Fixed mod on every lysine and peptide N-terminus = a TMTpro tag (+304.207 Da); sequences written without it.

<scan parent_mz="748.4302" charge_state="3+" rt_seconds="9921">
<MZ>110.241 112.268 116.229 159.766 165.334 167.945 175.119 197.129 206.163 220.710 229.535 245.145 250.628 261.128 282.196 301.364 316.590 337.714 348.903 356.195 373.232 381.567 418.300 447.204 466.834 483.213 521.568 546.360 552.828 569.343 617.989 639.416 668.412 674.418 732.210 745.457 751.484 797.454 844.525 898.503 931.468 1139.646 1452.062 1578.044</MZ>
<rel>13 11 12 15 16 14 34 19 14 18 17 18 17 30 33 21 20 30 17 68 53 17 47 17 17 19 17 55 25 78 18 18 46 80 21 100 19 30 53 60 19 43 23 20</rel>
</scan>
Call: LQQAVM(ox)LGALTEVPVPTR
Reliability: 99%
Runners-up: nothing close
PTMs: oxidation on M6
Monoisotopic mass: 2242.2680 Da
Intensity explained: 56%
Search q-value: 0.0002
Source protein: Electrogenic sodium bicarbonate cotransporter 1 (Slc4a4, O88343)
Taxon: Mus musculus
Neutral mass: 2242.269 Da
Fragment matches: 745.457: b4 | 674.418: b3 | 569.343: y5 | 356.195: y3-17 | 898.503: y8 | 546.360: b2 | 844.525: b5 | 418.300: b1 | 668.412: y6 | 1139.646: y11 | 175.119: y1 | 261.128: internal M(ox)L | 797.454: y7 | 197.129: internal VP

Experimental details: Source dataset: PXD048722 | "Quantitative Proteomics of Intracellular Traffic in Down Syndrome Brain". The sample originates from Mus musculus. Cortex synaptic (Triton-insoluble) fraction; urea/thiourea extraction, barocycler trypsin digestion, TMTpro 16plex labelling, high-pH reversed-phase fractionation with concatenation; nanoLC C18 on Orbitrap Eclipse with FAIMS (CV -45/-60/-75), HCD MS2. Recorded for this sample: strain: Ts65Dn x B6C3F1 offspring; material: cerebral cortex synaptic fraction; extract: Triton-insoluble synaptic fraction. The digestion used trypsin.